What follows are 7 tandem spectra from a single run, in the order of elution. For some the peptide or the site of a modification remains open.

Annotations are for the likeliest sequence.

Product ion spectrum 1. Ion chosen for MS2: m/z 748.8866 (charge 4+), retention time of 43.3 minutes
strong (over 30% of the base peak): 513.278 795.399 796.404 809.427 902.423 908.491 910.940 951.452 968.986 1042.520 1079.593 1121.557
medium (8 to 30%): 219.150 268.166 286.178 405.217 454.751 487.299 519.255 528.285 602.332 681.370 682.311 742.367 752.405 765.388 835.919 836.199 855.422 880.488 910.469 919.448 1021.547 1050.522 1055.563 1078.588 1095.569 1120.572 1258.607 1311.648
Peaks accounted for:
487.299	y4
765.388	y6 +YD
951.452	y8 +AD
1050.522	y9 +V
1121.557	y10 +A
1258.607	y11 +H
855.422	y15^2+
919.448	y16^2+ +Q
968.986	y17^2+ +V
1042.520	y18^2+ +F
1120.572	y20^2+ +GV
513.278	b4
681.370	b6 +PA
752.405	b7 +A
809.427	b8 +G
405.217	b8^2+
908.491	b9 +V
454.751	b9^2+
1055.563	b10 +F
528.285	b10^2+
910.940	y16-NH3^2+
Candidate: IRQDPAAGVFVQNLSHHAVADYDAIQR via the M+1 peak
Reliability: 99%
Modifications: none
Monoisotopic mass: 2990.5111 Da
Stretches of unproven order: I1-D4, P5-A6, N13-H16, A20-D21, Y22-D23, A24-R27

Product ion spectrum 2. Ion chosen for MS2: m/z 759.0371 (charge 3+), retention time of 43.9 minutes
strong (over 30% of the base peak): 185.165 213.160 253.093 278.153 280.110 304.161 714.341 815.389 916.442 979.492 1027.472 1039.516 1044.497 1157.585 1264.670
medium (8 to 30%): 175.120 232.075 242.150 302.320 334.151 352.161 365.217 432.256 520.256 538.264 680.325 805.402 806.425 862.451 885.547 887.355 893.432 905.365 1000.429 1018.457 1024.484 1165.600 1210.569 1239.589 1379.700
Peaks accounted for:
365.217	y3 +FAK
714.341	y6 +GYE
815.389	y7 +T
916.442	y8 +T
1044.497	y9 +Q
1157.585	y10 +I
905.365	b9
1018.457	b10 +L
1027.472	y9-NH3
887.355	b9-H2O
1000.429	b10-H2O
Candidate: VAC(+57.02)SVEGDSLVIQTTGYEFAK via the M+1 peak
Reliability: 90%
Modifications: carbamidomethylation on C3
Monoisotopic mass: 2273.0886 Da
Stretches of unproven order: V1-S9, G16-E18, F19-K21

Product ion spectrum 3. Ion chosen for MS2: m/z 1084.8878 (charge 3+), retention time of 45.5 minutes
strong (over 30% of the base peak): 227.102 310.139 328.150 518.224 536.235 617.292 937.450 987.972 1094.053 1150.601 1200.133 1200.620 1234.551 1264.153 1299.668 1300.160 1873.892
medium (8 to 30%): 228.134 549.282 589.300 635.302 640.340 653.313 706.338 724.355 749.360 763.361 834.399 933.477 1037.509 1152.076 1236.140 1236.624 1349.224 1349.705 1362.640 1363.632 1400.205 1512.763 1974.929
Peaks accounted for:
549.282	y4
749.360	y6 +AE
1234.551	y10
1362.640	y11 +K
1873.892	y16
937.450	y16^2+
1974.929	y17 +T
987.972	y17^2+
1037.509	y18^2+ +V
1094.053	y19^2+ +L
1150.601	y20^2+ +I
1200.133	y21^2+ +V
1264.153	y23^2+ +GA
1299.668	y24^2+ +A
1349.224	y25^2+ +V
1512.763	y28^2+ +PET
227.102	b2 +EP
653.313	b6
724.355	b7 +A
536.235	b5-H2O
635.302	b6-H2O
706.338	b7-H2O
763.361	b8-H2O
834.399	b9-H2O
933.477	b10-H2O
228.134	internal VAG
310.139	internal PET-H2O
328.150	internal PET
640.340	internal PQGQTK
1300.160	y24^2+ 13C
Candidate: EPPETVAGAVILVTPQGQTKPC(+57.02)EVAELC(+57.02)TR via the M+2 peak
Reliability: 90%
Modifications: carbamidomethylation on C22 and carbamidomethylation on C28
Monoisotopic mass: 3249.6373 Da
Stretches of unproven order: E1-P2, P3-T5, G8-A9, P15-T19, P21-V24, A25-E26, L27-R30

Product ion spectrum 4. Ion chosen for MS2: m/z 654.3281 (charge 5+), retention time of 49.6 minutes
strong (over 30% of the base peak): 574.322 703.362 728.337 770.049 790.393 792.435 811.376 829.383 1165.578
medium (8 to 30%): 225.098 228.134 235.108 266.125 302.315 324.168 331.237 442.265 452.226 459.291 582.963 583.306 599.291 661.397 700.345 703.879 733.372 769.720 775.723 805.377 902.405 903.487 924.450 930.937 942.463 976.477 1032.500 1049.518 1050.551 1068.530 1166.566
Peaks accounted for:
331.237	y3 +LAK
459.291	y4 +Q
574.322	y5 +D
703.362	y6 +E
790.393	y7 +S
903.487	y8 +L
1050.551	y9 +F
1165.578	y10 +D
703.879	y12^2+ +IK
1049.518	y18^2+
775.723	y20^3+ +QV
324.168	b3 +VSH
452.226	b4 +Q
599.291	b5 +F
728.337	b6 +E
829.383	b7 +T
942.463	b8 +I
930.937	b16^2+
442.265	y4-NH3
811.376	b7-H2O
924.450	b8-H2O
700.345	a6
225.098	internal SH
228.134	internal QV
266.125	internal HQ
Candidate: VSHQFETIQVFKDDADIKDFLSEDQLAK via the M+1 peak
Reliability: 95%
Modifications: none
Monoisotopic mass: 3265.6143 Da
Stretches of unproven order: V1-H3, Q9-V10, F11-D16, I17-K18, L26-K28

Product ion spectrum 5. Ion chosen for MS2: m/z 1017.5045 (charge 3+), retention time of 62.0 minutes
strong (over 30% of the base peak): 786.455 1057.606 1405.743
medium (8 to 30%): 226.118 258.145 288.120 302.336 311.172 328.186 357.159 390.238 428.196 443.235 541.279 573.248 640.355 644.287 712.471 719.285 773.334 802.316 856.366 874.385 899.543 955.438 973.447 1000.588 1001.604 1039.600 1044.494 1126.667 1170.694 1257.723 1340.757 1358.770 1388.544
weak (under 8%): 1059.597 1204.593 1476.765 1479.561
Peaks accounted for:
786.455	y7
899.543	y8 +L
1000.588	y9 +T
1057.606	y10 +G
1170.694	y11 +L
1257.723	y12 +S
1358.770	y13 +T
258.145	b3 +GVT
573.248	b6 +ADE
644.287	b7 +A
773.334	b8 +E
874.385	b9 +T
973.447	b10 +V
1044.494	b11 +A
1479.561	b14 +C(+57.02)DC(+57.02)
1039.600	y10-H2O
1340.757	y13-H2O
311.172	b4-H2O
856.366	b9-H2O
955.438	b10-H2O
226.118	internal PQ
288.120	internal TAD
357.159	internal PQM
428.196	internal PQMA
541.279	internal PQMAL
Candidate: GVTADEAETVAC(+57.02)DC(+57.02)LVTSLGTLPQMALVK via the M+1 peak
Reliability: 99%
Modifications: carbamidomethylation on C12 and carbamidomethylation on C14
Monoisotopic mass: 3048.4818 Da
Stretches of unproven order: G1-T3, A4-E6, C12-C14, L15-V16, P23-K29

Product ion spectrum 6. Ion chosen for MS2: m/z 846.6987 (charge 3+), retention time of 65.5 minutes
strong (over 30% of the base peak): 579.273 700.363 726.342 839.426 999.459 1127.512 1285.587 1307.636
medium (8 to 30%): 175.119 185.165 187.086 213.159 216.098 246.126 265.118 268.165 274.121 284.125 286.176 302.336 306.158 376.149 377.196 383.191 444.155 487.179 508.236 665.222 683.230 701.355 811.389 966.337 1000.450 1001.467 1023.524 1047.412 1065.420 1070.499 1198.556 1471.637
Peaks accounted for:
175.119	y1 +R
306.158	y2 +M
377.196	y3 +A
508.236	y4 +M
579.273	y5 +A
726.342	y6 +F
839.426	y7 +I
999.459	y8 +C(+57.02)
1070.499	y9 +A
1127.512	y10 +G
1198.556	y11 +A
1285.587	y12 +S
683.230	b5
966.337	b8 +PAD
1065.420	b9 +V
376.149	b3-H2O
665.222	b5-H2O
1047.412	b9-H2O
265.118	a2
216.098	internal SAG
274.121	internal WS
284.125	internal PAD
383.191	internal PADV
444.155	internal C(+57.02)PAD
Candidate: EYTEC(+57.02)PADVWSAGAC(+57.02)IFAMAMR via the M+2 peak
Reliability: 99%
Modifications: carbamidomethylation on C5 and carbamidomethylation on C15
Monoisotopic mass: 2535.0691 Da
Stretches of unproven order: E1-C5, P6-D8

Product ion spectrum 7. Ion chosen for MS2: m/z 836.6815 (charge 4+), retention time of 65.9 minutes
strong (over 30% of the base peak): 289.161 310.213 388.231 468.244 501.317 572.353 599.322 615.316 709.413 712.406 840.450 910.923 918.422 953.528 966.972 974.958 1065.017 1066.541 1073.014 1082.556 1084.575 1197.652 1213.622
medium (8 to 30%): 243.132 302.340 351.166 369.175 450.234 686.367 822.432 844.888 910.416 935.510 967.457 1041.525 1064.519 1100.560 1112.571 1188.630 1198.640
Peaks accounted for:
289.161	y2 +NR
388.231	y3 +V
501.317	y4 +L
572.353	y5 +A
709.413	y6 +H
615.316	y10^2+
844.888	y14^2+
918.422	y15^2+ +F
974.958	y16^2+ +L
1073.014	y18^2+ +PV
840.450	b8
953.528	b9 +I
1084.575	b10 +M
1197.652	b11 +I
599.322	b11^2+
935.510	b17^2+
1064.519	y18-NH3^2+
369.175	b4-H2O
468.244	b5-H2O
822.432	b8-H2O
1066.541	b10-H2O
243.132	internal EI
310.213	internal IPV
1065.017	y18-NH3^2+ 13C
Candidate: EGVTVKPEIMIPVLFSENEMEIM(+15.99)HALVNR via the M+2 peak
Reliability: 80%
Other possibilities: EGVTVKPEIMIPVLFSENEM(+15.99)EIMHALVNR via the M+2 peak (prob. 15%)
These differ only in where the modification sits.

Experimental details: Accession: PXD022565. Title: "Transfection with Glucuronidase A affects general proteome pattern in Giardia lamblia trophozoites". Source organism: Giardia duodenalis assemblage B. Sample conditions: strain: WBC6; material: trophozoites; genotype: wild type (untransfected); medium: modified TYI-S-33. Proteolysis: trypsin. The fragmentation method was HCD, and the measurements were made on Q Exactive HF.